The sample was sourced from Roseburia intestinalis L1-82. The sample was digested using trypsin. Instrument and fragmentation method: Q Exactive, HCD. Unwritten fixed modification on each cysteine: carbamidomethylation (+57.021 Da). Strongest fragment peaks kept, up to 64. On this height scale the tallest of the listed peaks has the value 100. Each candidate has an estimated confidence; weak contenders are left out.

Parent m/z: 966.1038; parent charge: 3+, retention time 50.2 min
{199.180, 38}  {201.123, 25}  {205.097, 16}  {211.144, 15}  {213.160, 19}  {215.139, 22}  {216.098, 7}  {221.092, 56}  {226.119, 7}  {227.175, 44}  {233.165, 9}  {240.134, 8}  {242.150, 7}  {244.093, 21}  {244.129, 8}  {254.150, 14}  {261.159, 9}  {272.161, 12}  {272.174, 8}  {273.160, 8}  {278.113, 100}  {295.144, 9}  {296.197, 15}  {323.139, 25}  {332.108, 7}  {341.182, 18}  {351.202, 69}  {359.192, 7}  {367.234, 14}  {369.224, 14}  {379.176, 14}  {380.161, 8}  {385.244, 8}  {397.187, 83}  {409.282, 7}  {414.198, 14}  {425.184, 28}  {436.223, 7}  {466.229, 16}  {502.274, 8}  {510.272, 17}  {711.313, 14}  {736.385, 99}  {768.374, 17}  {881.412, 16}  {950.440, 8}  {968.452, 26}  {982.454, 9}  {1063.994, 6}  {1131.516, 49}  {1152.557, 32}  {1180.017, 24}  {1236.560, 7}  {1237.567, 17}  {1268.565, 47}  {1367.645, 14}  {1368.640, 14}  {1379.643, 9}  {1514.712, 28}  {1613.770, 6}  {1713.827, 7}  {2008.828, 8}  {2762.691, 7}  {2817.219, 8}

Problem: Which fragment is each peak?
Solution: 351.202 y3+ +GFK, 466.229 y4+ +D, 711.313 y6+ +NM, 881.412 y8+ +GL, 968.452 y9+ +S, 1131.516 y10+ +Y, 1268.565 y11+ +H, 1367.645 y12+ +V, 1514.712 y13+ +F, 1613.770 y14+ +V, 950.440 y17++ +GND, 1180.017 y21++, 1236.560 y22++ +I, 221.092 b2+ +GY, 278.113 b3+ +G, 425.184 b4+ +F, 397.187 a4+, 332.108 int SDE, 1368.640 y12+ isotope

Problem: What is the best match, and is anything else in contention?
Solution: GYGFISDEQGNDVFVHYSGLNMDGFK
Assignment confidence: 99%